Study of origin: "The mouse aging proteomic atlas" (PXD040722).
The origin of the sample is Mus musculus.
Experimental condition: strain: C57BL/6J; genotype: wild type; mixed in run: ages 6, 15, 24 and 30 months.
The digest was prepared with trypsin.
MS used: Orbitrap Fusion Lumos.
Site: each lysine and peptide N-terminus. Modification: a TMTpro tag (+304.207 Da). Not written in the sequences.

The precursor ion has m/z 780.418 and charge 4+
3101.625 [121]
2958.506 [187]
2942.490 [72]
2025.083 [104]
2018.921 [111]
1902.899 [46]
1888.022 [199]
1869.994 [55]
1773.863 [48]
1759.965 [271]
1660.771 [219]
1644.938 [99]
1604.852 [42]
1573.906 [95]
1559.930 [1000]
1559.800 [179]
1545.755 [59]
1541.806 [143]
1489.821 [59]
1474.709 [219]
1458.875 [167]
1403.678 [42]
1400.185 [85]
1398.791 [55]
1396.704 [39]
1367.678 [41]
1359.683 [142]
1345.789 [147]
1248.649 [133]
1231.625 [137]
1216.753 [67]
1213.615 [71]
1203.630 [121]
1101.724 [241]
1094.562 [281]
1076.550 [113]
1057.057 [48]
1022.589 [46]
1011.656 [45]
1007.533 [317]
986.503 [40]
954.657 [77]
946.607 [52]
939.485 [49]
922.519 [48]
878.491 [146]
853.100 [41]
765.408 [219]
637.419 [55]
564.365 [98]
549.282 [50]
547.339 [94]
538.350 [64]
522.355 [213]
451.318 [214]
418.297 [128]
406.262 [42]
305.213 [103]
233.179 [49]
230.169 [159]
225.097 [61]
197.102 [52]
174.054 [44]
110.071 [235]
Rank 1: IEW(+31.99)LESHQDADIEDFKAK
Confidence: 0.90
Modified residues: dioxidation on W3 | Formula: C121[13C]21H219N27[15N]6O44 | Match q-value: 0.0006 | Protein match: Endoplasmic reticulum chaperone BiP (Hspa5, P20029) | Position in protein: 603-620 | Neutral mass: 3117.643 Da | Order taken from the database: none
Labelled peaks:
3101.625 [121] <none>
2958.506 [187] <none>
2942.490 [72] <none>
2025.083 [104] <y12>
2018.921 [111] <none>
1902.899 [46] <b13>
1888.022 [199] <y11>
1869.994 [55] <none>
1773.863 [48] <b12>
1759.965 [271] <y10>
1660.771 [219] <b11>
1644.938 [99] <y9>
1604.852 [42] <none>
1573.906 [95] <y8>
1559.930 [1000] <none>
1559.800 [179] <none>
1545.755 [59] <b10>
1541.806 [143] <none>
1489.821 [59] <none>
1474.709 [219] <b9>
1458.875 [167] <y7>
1403.678 [42] <none>
1400.185 [85] <none>
1398.791 [55] <none>
1396.704 [39] <none>
1367.678 [41] <none>
1359.683 [142] <b8>
1345.789 [147] <y6>
1248.649 [133] <none>
1231.625 [137] <b7>
1216.753 [67] <y5>
1213.615 [71] <b7-H2O>
1203.630 [121] <a7>
1101.724 [241] <y4>
1094.562 [281] <b6>
1076.550 [113] <b6-H2O>
1057.057 [48] <none>
1022.589 [46] <none>
1011.656 [45] <none>
1007.533 [317] <b5>
986.503 [40] <none>
954.657 [77] <y3>
946.607 [52] <none>
939.485 [49] <none>
922.519 [48] <none>
878.491 [146] <b4>
853.100 [41] <none>
765.408 [219] <b3>
637.419 [55] <none>
564.365 [98] <none>
549.282 [50] <none>
547.339 [94] <b2>
538.350 [64] <none>
522.355 [213] <y2>
451.318 [214] <y1>
418.297 [128] <b1>
406.262 [42] <none>
305.213 [103] <tag ion>
233.179 [49] <none>
230.169 [159] <none>
225.097 [61] <int(SH)>
197.102 [52] <int(SH-CO)>
174.054 [44] <none>
110.071 [235] <imm H>